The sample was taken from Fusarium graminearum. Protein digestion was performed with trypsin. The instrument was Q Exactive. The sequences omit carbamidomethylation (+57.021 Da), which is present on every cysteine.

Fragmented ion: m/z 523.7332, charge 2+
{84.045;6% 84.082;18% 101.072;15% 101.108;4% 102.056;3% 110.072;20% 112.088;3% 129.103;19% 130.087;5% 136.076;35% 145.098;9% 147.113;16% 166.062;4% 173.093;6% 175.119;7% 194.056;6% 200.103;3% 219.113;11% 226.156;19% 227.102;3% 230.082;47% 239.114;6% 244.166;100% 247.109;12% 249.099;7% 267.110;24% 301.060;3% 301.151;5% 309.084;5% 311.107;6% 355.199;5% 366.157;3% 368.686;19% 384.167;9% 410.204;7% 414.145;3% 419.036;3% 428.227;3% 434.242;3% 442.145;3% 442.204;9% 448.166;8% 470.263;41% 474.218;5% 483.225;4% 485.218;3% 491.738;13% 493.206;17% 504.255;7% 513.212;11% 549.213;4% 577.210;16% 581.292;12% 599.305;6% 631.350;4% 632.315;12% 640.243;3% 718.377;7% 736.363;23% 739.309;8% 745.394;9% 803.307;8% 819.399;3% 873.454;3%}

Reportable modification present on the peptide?
Yes, the following: oxidation on M2.

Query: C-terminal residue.
Lysine [K].

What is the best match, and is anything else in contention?
YM(ox)HEPEPK
Match probability: 0.99

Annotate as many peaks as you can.
y1+ = 147.113; y2+ = 244.166; y4+ = 470.263; y5+ = 599.305; y6+ = 736.363; y6++ = 368.686; y7++ = 442.204; b2+ = 311.107; b3+ = 448.166; b4+ = 577.210; b6+ = 803.307; y1-H2O+ = 129.103; y1-NH3+ = 130.087; y2-H2O+ = 226.156; y3-H2O+ = 355.199; y5-H2O+ = 581.292; y7-CH4SO+ = 819.399; y7-CH4SO++ = 410.204; b2-CH4SO+ = 247.109; b3-CH4SO+ = 384.167; b4-CH4SO+ = 513.212; b6-CH4SO+ = 739.309; a4+ = 549.213; prec-CH4SO++ = 491.738; internal-EP = 227.102; internal-HE-CO = 239.114; internal-HE-H2O = 249.099; internal-HE = 267.110; internal-M(ox)HE = 414.145; internal-HEPE = 493.206; imm. E-H2O = 84.045; imm. K-NH3 = 84.082; imm. K = 101.108; imm. E = 102.056; imm. H = 110.072; imm. Y = 136.076

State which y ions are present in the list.
y1, y2, y4, y5, y6 and y7.

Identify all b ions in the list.
b2, b3, b4 and b6.

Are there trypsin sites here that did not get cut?
Count: 0.